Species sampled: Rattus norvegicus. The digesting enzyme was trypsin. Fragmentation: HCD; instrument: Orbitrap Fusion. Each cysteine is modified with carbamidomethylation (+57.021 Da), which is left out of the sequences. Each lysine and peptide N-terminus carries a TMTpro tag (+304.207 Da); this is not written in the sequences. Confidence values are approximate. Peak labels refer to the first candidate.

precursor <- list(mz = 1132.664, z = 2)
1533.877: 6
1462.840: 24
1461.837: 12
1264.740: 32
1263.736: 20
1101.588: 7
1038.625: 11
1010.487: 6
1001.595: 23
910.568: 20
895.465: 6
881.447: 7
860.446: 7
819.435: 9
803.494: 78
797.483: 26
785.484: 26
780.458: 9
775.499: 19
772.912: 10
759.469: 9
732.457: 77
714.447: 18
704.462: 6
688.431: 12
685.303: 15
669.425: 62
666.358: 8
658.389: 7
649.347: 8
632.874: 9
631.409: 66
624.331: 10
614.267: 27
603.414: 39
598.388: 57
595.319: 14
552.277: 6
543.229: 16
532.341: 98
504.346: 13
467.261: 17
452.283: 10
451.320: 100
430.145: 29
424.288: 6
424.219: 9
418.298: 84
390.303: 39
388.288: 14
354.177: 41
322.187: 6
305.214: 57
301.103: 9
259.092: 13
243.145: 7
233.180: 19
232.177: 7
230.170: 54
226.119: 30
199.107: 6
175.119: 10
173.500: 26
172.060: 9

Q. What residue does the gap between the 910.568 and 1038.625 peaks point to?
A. Subtraction gives 128.057, which matches the residue mass of glutamine (Q) (128.059).

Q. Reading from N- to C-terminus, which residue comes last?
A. The residue is lysine (K).

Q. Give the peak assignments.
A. [(451.320, "y1 +K"), (598.388, "y2 +F"), (669.425, "y3 +A"), (797.483, "y4 +Q"), (910.568, "y5 +L"), (1038.625, "y6 +Q"), (1263.736, "y8 +PQ"), (1461.837, "y10 +PT"), (418.298, "b1 +L"), (532.341, "b2 +N"), (631.409, "b3 +V"), (732.457, "b4 +T"), (803.494, "b5 +A"), (1001.595, "b7 +PT"), (780.458, "y4-NH3"), (714.447, "b4-H2O"), (785.484, "b5-H2O"), (390.303, "a1"), (504.346, "a2"), (603.414, "a3"), (704.462, "a4"), (775.499, "a5"), (199.107, "int PT"), (226.119, "int PQ"), (354.177, "int PQQ"), (424.219, "int PTPQ"), (467.261, "int PQQL"), (552.277, "int PTPQQ"), (595.319, "int PQQLQ"), (666.358, "int PQQLQA"), (305.214, "whole tag")]

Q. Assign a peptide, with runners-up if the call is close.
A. LNVTAPTPQQLQAFK (prob. 99%)

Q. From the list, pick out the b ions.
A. b1, b2, b3, b4, b5 and b7.